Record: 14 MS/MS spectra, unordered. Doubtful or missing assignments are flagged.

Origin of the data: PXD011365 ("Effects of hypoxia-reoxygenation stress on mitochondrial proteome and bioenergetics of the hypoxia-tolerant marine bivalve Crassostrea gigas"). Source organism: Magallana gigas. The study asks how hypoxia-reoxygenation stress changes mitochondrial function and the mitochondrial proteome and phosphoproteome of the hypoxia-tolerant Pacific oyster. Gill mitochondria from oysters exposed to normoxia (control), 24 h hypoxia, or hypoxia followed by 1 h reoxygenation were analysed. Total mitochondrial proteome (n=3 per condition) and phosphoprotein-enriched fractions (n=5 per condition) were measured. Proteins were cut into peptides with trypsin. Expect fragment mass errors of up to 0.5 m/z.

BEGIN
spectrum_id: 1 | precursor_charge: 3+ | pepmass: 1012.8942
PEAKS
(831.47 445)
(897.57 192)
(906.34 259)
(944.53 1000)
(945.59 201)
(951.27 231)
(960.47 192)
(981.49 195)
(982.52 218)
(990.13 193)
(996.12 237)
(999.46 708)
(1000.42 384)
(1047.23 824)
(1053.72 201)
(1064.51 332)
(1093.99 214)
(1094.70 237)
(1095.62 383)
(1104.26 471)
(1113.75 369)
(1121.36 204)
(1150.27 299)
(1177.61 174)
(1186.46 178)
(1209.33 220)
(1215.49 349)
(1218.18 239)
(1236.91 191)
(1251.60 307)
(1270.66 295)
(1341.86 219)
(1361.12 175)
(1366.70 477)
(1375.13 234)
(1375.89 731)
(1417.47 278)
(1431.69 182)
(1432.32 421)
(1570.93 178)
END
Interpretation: AFAEALEVIPITLAENAGLNPIATVTELR [low]
Peak labels: 944.53 b9; 1047.23 y20 2+; 999.46 y9; 831.47 b8; 1000.42 y9 isotope; 1113.75 y10; 906.34 b18 2+; 1094.70 y21-H2O 2+; 1375.13 b27 2+; 982.52 y9-NH3; 945.59 b9 isotope; 1431.69 b28 2+

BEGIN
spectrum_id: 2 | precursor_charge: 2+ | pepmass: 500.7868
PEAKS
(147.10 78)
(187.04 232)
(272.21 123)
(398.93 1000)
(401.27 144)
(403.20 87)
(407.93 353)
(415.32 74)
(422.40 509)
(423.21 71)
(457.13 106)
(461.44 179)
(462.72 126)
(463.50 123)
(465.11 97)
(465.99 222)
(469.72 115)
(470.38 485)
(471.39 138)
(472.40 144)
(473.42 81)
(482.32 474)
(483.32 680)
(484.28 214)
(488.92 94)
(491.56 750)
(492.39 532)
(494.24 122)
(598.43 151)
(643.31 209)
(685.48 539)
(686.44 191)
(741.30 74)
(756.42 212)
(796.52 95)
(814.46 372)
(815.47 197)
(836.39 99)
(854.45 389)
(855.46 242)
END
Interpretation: GEESKPLLK [very high]
Peak labels: 491.56 precursor-H2O 2+; 685.48 y6; 470.38 y4; 854.45 b8; 814.46 y7; 407.93 y7 2+; 855.46 b8 isotope; 187.04 b2; 815.47 y7 isotope; 686.44 y6 isotope; 598.43 y5; 472.40 y8 2+; 471.39 y4 isotope; 836.39 b8-H2O; 796.52 y7-H2O; 403.20 b4; 147.10 y1; 741.30 b7

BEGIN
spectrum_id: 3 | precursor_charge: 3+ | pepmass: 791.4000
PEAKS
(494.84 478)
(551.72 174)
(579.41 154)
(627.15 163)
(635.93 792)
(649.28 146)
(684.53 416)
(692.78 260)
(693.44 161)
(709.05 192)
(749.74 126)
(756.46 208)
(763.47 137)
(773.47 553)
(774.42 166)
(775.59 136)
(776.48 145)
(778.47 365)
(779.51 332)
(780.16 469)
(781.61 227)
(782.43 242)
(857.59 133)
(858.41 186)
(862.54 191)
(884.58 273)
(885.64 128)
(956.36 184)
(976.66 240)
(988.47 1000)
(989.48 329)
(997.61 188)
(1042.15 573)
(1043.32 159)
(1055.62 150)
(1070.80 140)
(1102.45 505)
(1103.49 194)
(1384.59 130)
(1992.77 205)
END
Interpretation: DVEAVKNSLSNLNPIEDIMDR [very high]
Peak labels: 988.47 y8; 635.93 b12 2+; 1042.15 b19 2+; 1102.45 y9; 494.84 y8 2+; 778.47 y6; 989.48 y8 isotope; 692.78 b13 2+; 976.66 b18 2+; 756.46 b7; 1103.49 y9 isotope; 709.05 y12 2+; 862.54 b16 2+; 956.36 b9; 551.72 y9 2+; 579.41 b11 2+; 649.28 y5; 1070.80 y19-H2O 2+; 1384.59 b13

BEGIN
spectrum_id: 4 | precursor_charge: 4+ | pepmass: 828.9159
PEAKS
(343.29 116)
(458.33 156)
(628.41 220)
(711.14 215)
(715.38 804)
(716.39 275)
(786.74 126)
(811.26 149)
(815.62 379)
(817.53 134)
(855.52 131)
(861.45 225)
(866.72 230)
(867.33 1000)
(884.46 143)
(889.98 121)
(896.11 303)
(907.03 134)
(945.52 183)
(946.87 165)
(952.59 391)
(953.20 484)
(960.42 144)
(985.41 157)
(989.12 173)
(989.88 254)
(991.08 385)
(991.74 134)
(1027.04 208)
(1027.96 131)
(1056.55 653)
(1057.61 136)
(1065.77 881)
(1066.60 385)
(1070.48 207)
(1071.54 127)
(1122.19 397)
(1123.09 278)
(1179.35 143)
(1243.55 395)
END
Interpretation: SLEGVNHPMLEHLSLNDNEINQISGLDPVK [high]
Peak labels: 1065.77 b19 2+; 715.38 y7; 1056.55 b29 3+ or b19-H2O 2+; 1122.19 b20 2+; 1243.55 b22 2+; 952.59 b26 3+; 991.08 b27 3+; 896.11 b24 3+; 716.39 y7 isotope; 628.41 y6; 1070.48 y10; 458.33 y4; 1179.35 b21 2+; 1071.54 y10 isotope; 786.74 b21 3+; 343.29 y3

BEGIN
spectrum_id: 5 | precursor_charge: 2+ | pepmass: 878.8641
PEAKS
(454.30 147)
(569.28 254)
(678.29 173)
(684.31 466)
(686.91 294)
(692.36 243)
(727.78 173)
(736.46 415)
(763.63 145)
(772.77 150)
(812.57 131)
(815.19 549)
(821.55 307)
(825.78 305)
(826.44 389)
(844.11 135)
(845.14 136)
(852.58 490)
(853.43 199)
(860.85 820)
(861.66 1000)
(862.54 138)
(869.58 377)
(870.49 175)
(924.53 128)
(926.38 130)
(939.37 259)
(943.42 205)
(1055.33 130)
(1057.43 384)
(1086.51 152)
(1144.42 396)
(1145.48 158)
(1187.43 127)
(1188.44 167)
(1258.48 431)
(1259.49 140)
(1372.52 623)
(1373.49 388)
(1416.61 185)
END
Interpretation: EGVVNNSNQMDDFC[Carbamidomethyl]K [very high]
Peak labels: 1372.52 y11; 815.19 y6; 684.31 y5; 1258.48 y10; 736.46 y12 2+; 1144.42 y9; 1373.49 y11 isotope; 1057.43 y8; 869.58 precursor-H2O 2+; 686.91 y11 2+; 569.28 y4; 943.42 y7; 1188.44 b11; 1145.48 y9 isotope; 454.30 y3; 1259.49 y10 isotope; 926.38 y7-NH3

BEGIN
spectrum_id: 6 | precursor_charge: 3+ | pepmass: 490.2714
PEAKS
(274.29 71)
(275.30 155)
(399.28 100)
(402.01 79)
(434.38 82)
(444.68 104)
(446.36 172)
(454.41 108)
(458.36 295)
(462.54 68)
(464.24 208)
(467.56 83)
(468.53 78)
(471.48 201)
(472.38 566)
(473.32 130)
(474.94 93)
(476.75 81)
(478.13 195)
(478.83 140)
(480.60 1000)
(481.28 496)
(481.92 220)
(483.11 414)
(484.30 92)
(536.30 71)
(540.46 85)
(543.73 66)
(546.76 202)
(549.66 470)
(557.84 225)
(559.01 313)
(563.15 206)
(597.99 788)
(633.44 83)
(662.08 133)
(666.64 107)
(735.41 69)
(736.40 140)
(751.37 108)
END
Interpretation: HHVIHDQLVDKK [high]
Peak labels: 597.99 y10 2+ or b10 2+; 481.92 b8-H2O 2+; 275.30 y2; 662.08 b11 2+; 666.64 y11 2+; 540.46 b9 2+; 434.38 b7 2+

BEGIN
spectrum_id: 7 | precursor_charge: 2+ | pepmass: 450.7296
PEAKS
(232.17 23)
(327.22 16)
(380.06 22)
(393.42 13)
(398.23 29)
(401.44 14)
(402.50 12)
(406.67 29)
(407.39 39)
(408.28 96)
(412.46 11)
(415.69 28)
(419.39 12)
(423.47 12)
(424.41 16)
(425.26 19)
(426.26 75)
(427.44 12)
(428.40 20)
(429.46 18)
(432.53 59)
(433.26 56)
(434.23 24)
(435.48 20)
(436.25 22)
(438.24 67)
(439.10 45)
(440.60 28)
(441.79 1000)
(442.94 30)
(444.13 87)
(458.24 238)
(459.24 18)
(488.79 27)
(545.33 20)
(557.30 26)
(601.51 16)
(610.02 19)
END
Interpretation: QGGTVPEGR [high]
Peak labels: 441.79 precursor-H2O 2+; 458.24 y4; 426.26 b5-NH3; 557.30 y5; 232.17 y2; 459.24 y4 isotope; 427.44 b5-NH3 isotope

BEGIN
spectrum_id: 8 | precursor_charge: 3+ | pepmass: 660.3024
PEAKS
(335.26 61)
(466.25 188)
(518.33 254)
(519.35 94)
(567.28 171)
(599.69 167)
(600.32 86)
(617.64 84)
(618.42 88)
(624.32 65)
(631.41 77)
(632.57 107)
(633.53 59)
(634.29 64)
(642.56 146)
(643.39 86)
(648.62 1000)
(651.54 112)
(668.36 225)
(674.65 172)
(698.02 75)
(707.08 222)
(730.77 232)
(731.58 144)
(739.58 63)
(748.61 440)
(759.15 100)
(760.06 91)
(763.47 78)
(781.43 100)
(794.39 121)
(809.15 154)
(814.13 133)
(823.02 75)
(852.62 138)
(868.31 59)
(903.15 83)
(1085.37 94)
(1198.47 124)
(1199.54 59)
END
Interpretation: YGQC[Carbamidomethyl]WVFSGLLTTMC[Carbamidomethyl]R [very high]
Peak labels: 748.61 b13-H2O 2+; 668.36 y5; 707.08 b12 2+; 466.25 y3; 567.28 y4; 599.69 b10 2+; 814.13 b14-H2O 2+; 1198.47 b10; 794.39 b6; 781.43 y6; 1085.37 b9; 903.15 b15 2+; 763.47 y6-H2O; 698.02 b12-H2O 2+; 823.02 b14 2+; 335.26 y2; 1199.54 b10 isotope

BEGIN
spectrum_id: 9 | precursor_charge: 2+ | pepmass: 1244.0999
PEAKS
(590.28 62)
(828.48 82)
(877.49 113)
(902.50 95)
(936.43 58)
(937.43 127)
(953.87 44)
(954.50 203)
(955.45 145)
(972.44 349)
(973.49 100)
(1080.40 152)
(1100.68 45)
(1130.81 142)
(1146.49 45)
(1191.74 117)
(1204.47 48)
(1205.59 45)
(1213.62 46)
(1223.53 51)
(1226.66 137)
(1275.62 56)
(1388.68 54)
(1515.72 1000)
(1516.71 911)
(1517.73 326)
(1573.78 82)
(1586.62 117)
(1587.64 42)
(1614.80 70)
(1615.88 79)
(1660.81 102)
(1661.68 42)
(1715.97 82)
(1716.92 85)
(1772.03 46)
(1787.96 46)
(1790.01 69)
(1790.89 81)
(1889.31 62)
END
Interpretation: VNDPSTSATVPVDDVITADGWEAK [high]
Peak labels: 1515.72 y14; 1516.71 y14 isotope; 972.44 b10; 954.50 b10-H2O; 1080.40 y21 2+; 937.43 y18 2+; 877.49 y8; 1716.92 y16 isotope; 1715.97 y16; 1615.88 y15 isotope; 1614.80 y15; 590.28 y5; 1204.47 y11; 1205.59 y11 isotope

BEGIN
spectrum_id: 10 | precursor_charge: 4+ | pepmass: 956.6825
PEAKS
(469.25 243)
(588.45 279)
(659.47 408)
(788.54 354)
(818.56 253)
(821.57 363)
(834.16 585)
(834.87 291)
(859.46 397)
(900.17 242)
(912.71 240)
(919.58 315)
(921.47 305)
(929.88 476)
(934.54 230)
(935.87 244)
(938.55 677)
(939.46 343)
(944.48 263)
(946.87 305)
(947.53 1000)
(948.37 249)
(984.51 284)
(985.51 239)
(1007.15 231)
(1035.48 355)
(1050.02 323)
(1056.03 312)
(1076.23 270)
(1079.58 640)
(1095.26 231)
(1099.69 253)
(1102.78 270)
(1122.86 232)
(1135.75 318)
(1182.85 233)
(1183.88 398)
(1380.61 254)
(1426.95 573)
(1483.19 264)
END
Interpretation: VEVYSQSNKPGSQAFC[Carbamidomethyl]WTSDGTGSYDIAEAEGVQR [low]
Peak labels: 1426.95 b26 2+; 659.47 y6; 859.46 y8; 1035.48 b18 2+ or b9; 788.54 y7; 588.45 y5; 1483.19 b27 2+

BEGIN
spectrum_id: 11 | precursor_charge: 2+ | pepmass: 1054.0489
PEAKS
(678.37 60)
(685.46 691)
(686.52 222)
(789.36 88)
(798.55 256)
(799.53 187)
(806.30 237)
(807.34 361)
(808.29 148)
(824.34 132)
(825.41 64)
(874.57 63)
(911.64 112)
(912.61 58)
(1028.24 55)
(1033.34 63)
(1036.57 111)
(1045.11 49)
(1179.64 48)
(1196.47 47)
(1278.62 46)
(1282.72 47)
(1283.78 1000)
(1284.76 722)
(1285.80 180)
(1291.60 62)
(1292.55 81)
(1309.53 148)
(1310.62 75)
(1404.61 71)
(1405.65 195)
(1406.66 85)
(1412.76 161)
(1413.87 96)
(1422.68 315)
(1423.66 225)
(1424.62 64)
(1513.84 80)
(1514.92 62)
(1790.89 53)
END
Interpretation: MGYAGNTEPQFIIPSAIAVK [high]
Peak labels: 1283.78 y12; 1284.76 y12 isotope; 685.46 y7; 807.34 b8-NH3; 1422.68 b13; 798.55 y8; 806.30 b8-H2O; 1423.66 b13 isotope; 686.52 y7 isotope; 1405.65 b13-NH3; 1412.76 y13; 808.29 b8-NH3 isotope; 1309.53 b12; 824.34 b8; 911.64 y9; 1413.87 y13 isotope; 1406.66 b13-NH3 isotope; 1292.55 b12-NH3; 1513.84 y14; 1310.62 b12 isotope; 1404.61 b13-H2O; 825.41 b8 isotope; 1514.92 y14 isotope; 1291.60 b12-H2O; 678.37 b7-NH3; 912.61 y9 isotope; 1790.89 b17; 1045.11 precursor-H2O 2+; 1196.47 b11

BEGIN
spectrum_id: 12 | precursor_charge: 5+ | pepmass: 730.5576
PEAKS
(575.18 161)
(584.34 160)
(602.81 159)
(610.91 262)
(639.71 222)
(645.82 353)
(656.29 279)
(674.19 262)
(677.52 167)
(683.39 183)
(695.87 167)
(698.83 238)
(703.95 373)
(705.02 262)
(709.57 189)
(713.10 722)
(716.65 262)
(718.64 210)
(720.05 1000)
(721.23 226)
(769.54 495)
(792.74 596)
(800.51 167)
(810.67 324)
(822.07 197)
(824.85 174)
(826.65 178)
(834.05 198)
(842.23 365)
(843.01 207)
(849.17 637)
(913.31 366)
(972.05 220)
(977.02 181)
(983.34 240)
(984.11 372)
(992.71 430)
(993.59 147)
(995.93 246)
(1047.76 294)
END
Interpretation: ESIGHYHETLGEALQGTELEFSGLDIDFKGEVK [high]
Peak labels: 713.10 b13 2+; 849.17 y15 2+; 769.54 b14 2+; 992.71 y18 2+; 913.31 y16 2+; 810.67 b22 3+; 610.91 y11 2+; 977.02 b18 2+; 677.52 b12 2+; 584.34 b10 2+

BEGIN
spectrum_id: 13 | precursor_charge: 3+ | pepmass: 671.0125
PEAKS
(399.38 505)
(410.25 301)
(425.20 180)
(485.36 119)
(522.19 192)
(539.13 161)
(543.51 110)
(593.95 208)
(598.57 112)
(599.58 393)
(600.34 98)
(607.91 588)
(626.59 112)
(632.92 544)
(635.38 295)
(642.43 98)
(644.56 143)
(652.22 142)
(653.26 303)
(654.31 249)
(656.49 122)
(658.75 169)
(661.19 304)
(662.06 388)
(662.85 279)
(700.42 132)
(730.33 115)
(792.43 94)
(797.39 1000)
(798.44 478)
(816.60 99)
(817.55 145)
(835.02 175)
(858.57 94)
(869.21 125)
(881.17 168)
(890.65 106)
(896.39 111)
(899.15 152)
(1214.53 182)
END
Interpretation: DVKEEEKQEVPPVVEEK [high]
Peak labels: 797.39 y7; 607.91 b10 2+; 632.92 y16 3+; 399.38 y7 2+; 798.44 y7 isotope; 1214.53 b10; 835.02 y14 2+; 899.15 y15 2+; 700.42 y6; 656.49 b11 2+; 730.33 b6; 896.39 y8; 858.57 b7

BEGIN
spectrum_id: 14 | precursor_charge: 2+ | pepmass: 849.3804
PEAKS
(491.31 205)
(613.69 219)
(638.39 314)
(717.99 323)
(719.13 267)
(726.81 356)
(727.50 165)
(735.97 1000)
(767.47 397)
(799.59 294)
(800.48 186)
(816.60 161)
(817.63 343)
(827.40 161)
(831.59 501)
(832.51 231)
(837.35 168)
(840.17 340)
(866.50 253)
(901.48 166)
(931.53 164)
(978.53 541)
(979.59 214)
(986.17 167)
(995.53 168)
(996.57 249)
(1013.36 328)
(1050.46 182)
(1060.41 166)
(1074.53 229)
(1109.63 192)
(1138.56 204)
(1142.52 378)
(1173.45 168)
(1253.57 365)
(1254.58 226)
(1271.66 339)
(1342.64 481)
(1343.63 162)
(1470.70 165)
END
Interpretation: EMAIDC[Carbamidomethyl]PDSFQGTVK [high]
Peak labels: 978.53 y9; 1253.57 y11; 840.17 precursor-H2O 2+; 1254.58 y11 isotope; 979.59 y9 isotope; 1138.56 y10